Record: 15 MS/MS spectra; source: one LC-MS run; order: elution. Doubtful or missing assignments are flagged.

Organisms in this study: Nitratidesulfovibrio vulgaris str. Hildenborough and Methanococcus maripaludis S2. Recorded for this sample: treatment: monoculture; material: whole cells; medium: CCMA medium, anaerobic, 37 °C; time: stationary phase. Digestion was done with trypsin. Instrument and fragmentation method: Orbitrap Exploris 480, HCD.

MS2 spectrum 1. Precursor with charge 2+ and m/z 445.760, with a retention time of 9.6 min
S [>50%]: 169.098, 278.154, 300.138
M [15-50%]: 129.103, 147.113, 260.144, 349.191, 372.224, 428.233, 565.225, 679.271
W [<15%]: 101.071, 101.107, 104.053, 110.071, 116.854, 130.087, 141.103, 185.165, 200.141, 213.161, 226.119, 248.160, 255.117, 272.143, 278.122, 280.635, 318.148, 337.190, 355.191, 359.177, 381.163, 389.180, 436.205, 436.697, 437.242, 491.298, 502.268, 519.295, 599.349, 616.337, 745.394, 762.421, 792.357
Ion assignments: 101.071 -> immonium Q, 101.107 -> a1, 129.103 -> y1-H2O, 130.087 -> y1-NH3, 147.113 -> y1, 355.191 -> y3-NH3, 372.224 -> y3, 389.180 -> b3-NH3, 437.242 -> precursor-NH3++, 491.298 -> a4, 502.268 -> b4-NH3, 519.295 -> b4, 599.349 -> y5, 616.337 -> b5, 745.394 -> y6-NH3, 762.421 -> y6
Potential peptides:
1. KYNIPQK (85%)
Elemental formula: C41H67N11O11; Calculated monoisotopic mass: 889.5022 Da; Intensity explained: 25%

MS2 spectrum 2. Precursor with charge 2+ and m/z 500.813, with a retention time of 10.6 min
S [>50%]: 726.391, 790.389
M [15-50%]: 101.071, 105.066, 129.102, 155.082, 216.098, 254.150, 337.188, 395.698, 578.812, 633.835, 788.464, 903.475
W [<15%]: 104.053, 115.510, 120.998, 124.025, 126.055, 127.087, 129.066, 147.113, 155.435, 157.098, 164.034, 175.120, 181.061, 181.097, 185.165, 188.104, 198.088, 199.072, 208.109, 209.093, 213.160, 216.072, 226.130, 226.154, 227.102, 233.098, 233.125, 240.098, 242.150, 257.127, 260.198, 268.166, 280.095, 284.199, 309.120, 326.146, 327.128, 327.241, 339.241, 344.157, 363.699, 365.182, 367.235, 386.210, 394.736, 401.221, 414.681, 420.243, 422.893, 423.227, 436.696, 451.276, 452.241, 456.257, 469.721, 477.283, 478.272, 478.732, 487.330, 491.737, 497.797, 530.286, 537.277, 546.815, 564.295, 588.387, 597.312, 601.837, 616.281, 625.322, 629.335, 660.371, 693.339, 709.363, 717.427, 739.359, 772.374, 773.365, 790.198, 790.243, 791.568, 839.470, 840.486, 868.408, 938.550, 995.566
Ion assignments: 129.102 -> y1-H2O, 147.113 -> y1, 185.165 -> a2, 213.160 -> b2, 284.199 -> b3, 394.736 -> y7++, 451.276 -> y8++, 487.330 -> y4, 588.387 -> y5, 717.427 -> y6, 788.464 -> y7
Potential peptides:
1. VIAETIARK (80%)
Probably mixed in: SQQPGVLPENM(ox)KR/3 at m/z 500.59, with 175.120 -> y1, 216.098 -> b2, 344.157 -> b3, 564.295 -> y4, 693.339 -> y5, 790.389 -> y6, 903.475 -> y7

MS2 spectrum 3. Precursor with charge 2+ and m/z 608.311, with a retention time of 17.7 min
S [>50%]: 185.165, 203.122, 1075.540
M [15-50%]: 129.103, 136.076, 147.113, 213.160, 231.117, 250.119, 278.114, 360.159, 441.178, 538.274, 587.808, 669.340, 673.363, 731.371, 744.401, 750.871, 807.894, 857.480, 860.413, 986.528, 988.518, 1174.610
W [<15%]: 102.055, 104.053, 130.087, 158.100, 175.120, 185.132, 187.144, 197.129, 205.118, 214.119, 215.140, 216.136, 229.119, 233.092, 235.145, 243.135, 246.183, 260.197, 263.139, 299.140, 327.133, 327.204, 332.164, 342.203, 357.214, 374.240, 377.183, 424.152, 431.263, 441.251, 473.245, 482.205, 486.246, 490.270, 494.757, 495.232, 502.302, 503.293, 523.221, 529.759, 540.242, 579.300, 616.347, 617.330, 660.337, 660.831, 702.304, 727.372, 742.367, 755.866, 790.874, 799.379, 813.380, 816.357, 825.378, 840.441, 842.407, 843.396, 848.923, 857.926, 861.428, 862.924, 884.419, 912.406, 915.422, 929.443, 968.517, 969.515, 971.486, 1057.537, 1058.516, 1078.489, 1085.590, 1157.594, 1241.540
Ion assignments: none made
Potential peptides: not identified
Some peaks fit a peptide that may have been co-isolated: MVELAGNAGQVK/2 at m/z 608.82, with 147.113 -> y1, 231.117 -> b2, 246.183 -> y2, 360.159 -> b3, 374.240 -> y3, 431.263 -> y4, 473.245 -> b4, 502.302 -> y5, 673.363 -> y7, 744.401 -> y8, 857.480 -> y9, 986.528 -> y10, 1085.590 -> y11

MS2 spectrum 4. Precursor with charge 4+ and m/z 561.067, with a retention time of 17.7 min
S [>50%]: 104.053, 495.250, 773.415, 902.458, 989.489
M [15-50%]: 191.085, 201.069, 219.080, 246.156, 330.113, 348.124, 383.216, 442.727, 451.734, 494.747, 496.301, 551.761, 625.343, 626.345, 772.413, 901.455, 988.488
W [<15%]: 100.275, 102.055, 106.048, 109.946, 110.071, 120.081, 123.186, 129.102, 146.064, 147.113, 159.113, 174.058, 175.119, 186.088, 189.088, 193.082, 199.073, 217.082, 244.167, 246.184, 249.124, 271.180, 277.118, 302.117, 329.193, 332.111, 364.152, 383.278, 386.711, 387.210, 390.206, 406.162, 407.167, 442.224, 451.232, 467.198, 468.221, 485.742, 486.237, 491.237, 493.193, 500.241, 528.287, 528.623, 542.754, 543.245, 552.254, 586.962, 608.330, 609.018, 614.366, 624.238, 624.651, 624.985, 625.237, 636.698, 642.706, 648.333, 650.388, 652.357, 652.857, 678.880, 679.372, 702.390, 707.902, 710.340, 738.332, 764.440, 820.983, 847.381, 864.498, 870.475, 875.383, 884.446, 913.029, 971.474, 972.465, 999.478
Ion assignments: 102.055 -> immonium E, 129.102 -> y1-H2O, 147.113 -> y1, 159.113 -> a2, 609.018 -> y16+++, 642.706 -> y17+++, 650.388 -> y11++, 707.902 -> y12++, 764.440 -> y13++, 820.983 -> y14++, 864.498 -> y15++, 913.029 -> y16++
Potential peptides:
1. VSETPSILDNSEKVKKPEIK (60%)
Probably mixed in: MSEFEIHAR/2 at m/z 560.27, with 175.119 -> y1, 219.080 -> b2, 246.156 -> y2, 348.124 -> b3, 383.216 -> y3, 496.301 -> y4, 624.238 -> b5, 625.343 -> y5, 772.413 -> y6, 901.455 -> y7, 988.488 -> y8

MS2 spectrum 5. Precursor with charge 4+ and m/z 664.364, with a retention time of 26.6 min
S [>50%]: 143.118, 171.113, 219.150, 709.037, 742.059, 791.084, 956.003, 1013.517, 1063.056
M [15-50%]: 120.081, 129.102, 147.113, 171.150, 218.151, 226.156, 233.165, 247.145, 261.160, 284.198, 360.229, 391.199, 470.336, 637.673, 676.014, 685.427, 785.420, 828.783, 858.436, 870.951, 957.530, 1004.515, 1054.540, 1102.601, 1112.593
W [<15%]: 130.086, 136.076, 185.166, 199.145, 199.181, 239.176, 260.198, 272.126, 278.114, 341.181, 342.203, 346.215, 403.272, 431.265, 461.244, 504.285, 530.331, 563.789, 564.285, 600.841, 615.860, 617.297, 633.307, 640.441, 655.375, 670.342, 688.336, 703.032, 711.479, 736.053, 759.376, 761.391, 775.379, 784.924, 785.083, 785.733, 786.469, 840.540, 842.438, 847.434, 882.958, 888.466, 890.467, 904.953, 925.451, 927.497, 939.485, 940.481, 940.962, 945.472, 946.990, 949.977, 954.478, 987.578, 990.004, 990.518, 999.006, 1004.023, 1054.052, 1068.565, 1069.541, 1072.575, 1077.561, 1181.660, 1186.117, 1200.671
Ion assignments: none made
Potential peptides: no confident match

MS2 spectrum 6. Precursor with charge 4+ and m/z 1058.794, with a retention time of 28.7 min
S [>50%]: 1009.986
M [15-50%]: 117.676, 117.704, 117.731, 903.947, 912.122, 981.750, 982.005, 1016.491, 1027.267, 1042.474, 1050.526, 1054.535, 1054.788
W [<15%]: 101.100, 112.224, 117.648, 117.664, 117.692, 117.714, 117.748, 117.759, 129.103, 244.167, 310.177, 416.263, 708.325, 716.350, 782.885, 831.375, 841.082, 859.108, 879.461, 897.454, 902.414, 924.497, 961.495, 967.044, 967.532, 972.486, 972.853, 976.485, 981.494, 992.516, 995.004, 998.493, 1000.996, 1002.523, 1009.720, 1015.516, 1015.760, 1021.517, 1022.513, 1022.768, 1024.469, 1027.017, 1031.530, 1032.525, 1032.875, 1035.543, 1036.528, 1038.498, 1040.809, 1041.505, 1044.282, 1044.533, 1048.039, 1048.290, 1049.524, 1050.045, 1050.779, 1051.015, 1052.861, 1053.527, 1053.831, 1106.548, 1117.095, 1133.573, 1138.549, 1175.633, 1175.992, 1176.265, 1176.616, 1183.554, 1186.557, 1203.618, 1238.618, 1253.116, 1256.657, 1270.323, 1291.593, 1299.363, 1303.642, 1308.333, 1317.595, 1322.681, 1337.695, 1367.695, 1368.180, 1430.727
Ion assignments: none made
Potential peptides: no reliable match

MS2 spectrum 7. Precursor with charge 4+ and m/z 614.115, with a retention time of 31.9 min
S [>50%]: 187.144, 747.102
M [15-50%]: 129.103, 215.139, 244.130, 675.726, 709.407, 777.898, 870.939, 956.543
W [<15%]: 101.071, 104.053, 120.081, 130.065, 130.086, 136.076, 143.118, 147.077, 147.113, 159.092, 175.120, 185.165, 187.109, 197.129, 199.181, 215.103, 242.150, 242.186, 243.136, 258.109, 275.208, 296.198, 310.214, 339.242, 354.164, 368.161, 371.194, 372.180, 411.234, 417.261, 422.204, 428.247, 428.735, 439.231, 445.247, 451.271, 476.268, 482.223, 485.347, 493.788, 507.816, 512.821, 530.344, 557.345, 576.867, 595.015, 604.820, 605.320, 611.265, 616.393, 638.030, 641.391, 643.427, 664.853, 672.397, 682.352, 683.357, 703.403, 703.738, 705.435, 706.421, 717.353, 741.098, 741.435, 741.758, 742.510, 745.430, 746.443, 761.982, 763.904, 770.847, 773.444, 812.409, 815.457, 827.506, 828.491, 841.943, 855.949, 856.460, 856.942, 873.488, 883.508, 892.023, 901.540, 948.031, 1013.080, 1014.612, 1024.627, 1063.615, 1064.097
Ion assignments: 104.053 -> immonium M, 175.120 -> y1, 187.144 -> a2, 197.129 -> b2-H2O, 215.139 -> b2, 242.186 -> internal LK, 243.136 -> internal LE, 310.214 -> b3-H2O, 372.180 -> internal LEE, 411.234 -> internal KPNA, 417.261 -> y3, 512.821 -> y9++, 530.344 -> y4, 576.867 -> y10++, 595.015 -> y15+++, 638.030 -> y16+++, 641.391 -> y11++, 643.427 -> y5, 675.726 -> y17+++, 705.435 -> y12++, 709.407 -> y18+++, 747.102 -> y19+++, 761.982 -> y13++, 827.506 -> y14++, 883.508 -> y15-NH3++, 892.023 -> y15++, 948.031 -> y16-NH3++, 956.543 -> y16++, 1013.080 -> y17++, 1024.627 -> y9, 1063.615 -> y18++
Potential peptides:
1. TLLTLEEMLKEKPNAVIINKR (99%)
Elemental formula: C109H193N29O32S; Calculated monoisotopic mass: 2452.4087 Da; Intensity explained: 49%

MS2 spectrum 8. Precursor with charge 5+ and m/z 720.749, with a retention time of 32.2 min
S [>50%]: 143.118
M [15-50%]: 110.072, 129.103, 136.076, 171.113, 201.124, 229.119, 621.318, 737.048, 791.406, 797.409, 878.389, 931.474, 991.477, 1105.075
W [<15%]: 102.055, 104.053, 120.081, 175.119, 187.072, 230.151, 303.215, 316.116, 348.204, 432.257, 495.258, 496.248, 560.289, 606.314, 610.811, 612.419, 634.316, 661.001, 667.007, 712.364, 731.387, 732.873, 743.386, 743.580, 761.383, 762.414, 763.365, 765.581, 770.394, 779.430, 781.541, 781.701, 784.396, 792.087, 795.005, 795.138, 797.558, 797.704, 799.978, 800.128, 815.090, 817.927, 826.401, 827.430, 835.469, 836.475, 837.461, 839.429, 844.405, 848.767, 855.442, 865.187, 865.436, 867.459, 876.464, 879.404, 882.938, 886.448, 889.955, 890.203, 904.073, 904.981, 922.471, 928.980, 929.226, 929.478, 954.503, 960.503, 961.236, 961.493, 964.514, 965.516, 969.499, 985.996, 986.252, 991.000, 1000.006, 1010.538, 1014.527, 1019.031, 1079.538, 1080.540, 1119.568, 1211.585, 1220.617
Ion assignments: none made
Potential peptides: not identified

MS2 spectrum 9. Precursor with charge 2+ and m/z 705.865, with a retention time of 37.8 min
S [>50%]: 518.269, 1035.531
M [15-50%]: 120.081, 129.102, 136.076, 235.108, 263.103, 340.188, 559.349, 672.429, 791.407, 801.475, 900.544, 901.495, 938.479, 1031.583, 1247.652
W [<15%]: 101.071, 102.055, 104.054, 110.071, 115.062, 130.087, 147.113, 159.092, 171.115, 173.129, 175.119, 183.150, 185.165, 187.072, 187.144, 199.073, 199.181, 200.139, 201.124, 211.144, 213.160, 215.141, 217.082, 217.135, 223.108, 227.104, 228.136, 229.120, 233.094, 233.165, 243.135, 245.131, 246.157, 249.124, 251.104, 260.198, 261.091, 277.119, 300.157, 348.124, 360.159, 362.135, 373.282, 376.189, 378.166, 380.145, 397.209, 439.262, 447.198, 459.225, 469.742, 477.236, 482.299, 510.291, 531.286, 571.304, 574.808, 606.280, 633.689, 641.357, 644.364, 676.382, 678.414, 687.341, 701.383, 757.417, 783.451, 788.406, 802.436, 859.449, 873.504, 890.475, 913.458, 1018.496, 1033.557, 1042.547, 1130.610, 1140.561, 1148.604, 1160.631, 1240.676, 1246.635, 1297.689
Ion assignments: 102.055 -> immonium E, 104.054 -> immonium M, 129.102 -> y1-H2O, 130.087 -> y1-NH3, 136.076 -> immonium Y, 147.113 -> y1, 223.108 -> a2, 233.094 -> b2-H2O, 251.104 -> b2, 260.198 -> y2, 300.157 -> internal EIG, 348.124 -> internal SEM, 360.159 -> internal EMV, 362.135 -> b3-H2O, 373.282 -> y3, 380.145 -> b3, 559.349 -> y5, 672.429 -> y6, 801.475 -> y7, 900.544 -> y8, 1031.583 -> y9, 1160.631 -> y10, 1247.652 -> y11
Potential peptides:
1. YSEMVEIGEILK (99%)
Elemental formula: C63H103N13O21S; Calculated monoisotopic mass: 1409.7112 Da; Intensity explained: 31%

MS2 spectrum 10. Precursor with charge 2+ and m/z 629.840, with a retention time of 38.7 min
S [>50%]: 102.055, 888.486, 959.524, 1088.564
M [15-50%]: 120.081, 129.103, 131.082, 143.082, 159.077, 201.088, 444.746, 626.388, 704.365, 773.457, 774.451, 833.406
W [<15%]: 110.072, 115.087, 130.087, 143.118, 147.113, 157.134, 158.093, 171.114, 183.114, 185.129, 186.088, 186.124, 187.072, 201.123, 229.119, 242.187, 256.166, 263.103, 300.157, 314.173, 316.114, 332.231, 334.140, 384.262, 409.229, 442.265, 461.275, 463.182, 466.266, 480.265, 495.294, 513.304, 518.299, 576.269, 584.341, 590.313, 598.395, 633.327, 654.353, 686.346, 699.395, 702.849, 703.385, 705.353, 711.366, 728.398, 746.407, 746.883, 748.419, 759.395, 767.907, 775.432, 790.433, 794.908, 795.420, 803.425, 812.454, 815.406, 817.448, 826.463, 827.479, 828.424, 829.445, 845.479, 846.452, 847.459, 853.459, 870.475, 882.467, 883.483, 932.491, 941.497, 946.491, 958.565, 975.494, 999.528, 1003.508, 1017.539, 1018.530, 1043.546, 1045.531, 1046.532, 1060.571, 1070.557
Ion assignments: 102.055 -> immonium E, 129.103 -> y1-H2O, 130.087 -> y1-NH3, 143.118 -> a2, 147.113 -> y1, 171.114 -> b2, 186.124 -> y2-H2O, 300.157 -> b3, 480.265 -> y9++, 827.479 -> y8-H2O, 828.424 -> b8, 845.479 -> y8, 941.497 -> b9, 959.524 -> y9, 1070.557 -> y10-H2O, 1088.564 -> y10
Potential peptides:
1. LGENLETALNGK (40%)
2. AVDGVNLSINEK (10%)

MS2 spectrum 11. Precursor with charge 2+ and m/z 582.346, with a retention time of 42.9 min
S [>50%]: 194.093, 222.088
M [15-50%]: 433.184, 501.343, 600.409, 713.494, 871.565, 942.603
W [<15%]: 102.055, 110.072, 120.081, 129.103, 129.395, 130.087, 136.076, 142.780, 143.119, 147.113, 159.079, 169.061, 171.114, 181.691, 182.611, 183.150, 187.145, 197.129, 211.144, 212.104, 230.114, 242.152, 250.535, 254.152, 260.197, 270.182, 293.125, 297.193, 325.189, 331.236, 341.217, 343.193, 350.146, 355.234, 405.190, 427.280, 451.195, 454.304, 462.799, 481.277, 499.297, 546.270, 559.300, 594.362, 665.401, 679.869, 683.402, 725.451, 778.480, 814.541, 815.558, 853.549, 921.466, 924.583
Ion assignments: none made
Potential peptides: no confident match

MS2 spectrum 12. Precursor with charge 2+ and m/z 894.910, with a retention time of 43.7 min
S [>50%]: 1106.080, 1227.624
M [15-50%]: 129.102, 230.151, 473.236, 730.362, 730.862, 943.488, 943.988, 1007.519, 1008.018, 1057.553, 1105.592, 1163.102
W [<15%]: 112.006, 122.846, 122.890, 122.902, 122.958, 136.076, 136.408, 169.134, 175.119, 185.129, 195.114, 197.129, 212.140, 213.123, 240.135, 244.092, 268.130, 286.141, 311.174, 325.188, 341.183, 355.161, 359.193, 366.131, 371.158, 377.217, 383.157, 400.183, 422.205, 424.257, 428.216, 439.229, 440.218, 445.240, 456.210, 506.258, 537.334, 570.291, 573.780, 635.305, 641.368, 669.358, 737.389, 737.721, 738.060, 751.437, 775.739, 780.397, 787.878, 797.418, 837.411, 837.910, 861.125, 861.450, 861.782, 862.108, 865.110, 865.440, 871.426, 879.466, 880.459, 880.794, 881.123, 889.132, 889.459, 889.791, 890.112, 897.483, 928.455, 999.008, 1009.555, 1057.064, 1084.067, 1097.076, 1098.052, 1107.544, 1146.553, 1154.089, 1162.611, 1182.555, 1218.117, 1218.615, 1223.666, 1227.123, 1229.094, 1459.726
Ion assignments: none made
Potential peptides: no reliable match
Some peaks fit a peptide that may have been co-isolated: TKENPVQVLVDALENSGPREETTR/3 at m/z 894.80, with 175.119 -> y1, 230.151 -> b2, 359.193 -> b3, 377.217 -> y3, 473.236 -> b4, 506.258 -> y4, 570.291 -> b5, 669.358 -> b6, 797.418 -> b7, 1146.553 -> y10, 1223.666 -> b11

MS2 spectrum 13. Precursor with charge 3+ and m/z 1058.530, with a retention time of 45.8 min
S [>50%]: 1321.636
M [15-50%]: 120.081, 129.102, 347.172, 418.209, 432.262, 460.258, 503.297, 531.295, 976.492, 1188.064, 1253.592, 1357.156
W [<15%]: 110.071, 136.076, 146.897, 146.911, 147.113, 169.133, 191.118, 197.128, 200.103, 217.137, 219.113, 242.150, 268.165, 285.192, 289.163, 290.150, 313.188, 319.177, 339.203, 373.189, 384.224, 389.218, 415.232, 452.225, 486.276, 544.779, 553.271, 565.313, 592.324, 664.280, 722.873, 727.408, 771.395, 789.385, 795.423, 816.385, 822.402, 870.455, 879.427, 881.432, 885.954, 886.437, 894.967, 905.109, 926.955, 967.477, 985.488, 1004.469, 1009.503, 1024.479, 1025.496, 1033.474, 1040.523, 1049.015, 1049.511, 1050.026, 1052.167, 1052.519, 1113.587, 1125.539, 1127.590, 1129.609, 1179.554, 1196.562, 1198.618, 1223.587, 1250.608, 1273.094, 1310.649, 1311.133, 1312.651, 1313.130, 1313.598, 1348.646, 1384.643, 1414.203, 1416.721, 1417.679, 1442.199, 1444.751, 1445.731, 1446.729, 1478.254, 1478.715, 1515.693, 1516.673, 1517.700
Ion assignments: none made
Potential peptides: none found

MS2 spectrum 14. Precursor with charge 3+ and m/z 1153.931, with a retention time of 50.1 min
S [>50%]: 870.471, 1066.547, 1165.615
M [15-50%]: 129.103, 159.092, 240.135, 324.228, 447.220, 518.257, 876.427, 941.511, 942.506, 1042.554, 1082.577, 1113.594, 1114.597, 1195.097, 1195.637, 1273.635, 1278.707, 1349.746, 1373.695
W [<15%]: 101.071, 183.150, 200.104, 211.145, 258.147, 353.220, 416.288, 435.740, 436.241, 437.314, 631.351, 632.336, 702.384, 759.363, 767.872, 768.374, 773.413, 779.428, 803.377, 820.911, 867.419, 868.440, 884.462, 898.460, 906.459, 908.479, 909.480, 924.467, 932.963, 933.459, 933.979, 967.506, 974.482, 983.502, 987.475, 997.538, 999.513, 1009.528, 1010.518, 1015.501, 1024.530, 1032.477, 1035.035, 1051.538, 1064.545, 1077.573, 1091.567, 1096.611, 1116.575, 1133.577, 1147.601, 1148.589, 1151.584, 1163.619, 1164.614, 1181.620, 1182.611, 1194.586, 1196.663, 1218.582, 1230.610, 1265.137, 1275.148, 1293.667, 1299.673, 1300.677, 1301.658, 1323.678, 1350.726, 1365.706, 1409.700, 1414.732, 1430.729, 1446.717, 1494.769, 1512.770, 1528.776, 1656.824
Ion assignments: none made
Potential peptides: no confident match
Some peaks fit a peptide that may have been co-isolated: IPLLGQEM(ox)VVVKLDTDDDLAIVGTEAYEGVIK/3 at m/z 1153.94, with 211.145 -> b2, 324.228 -> b3, 416.288 -> y4, 437.314 -> b4, 779.428 -> y7, 908.479 -> y8, 997.538 -> b9, 1066.547 -> y10, 1096.611 -> b10, 1165.615 -> y11

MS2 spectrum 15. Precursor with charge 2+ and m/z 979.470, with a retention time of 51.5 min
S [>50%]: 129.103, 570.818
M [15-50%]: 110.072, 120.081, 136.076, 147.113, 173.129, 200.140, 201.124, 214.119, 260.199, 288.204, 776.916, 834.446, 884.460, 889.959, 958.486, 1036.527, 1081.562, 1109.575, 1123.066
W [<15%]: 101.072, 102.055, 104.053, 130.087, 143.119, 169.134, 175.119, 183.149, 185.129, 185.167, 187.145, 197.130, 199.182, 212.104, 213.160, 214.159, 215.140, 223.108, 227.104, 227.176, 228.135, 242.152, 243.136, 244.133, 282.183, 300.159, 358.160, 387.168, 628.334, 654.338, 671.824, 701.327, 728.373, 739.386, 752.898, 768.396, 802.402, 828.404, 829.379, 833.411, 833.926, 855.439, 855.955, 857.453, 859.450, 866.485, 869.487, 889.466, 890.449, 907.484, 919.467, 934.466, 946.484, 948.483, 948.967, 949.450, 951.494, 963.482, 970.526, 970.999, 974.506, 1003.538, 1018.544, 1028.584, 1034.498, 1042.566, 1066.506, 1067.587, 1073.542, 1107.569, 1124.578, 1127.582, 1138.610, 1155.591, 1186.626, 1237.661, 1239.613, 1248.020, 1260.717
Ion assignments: none made
Potential peptides: unassigned